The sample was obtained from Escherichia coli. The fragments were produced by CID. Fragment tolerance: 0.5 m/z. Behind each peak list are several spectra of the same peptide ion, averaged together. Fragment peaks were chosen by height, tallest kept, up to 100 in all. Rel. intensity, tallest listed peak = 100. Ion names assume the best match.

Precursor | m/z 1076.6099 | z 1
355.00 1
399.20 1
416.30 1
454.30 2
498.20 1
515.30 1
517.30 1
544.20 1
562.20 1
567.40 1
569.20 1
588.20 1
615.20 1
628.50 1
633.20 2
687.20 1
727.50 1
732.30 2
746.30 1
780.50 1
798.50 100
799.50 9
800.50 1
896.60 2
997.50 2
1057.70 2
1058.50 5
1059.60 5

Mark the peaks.
mz,ion
798.50,y8
732.30,b7
1058.50,precursor-H2O
799.50,y8 iso1

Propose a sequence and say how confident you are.
YDAVLVAIGR
ID confidence: secure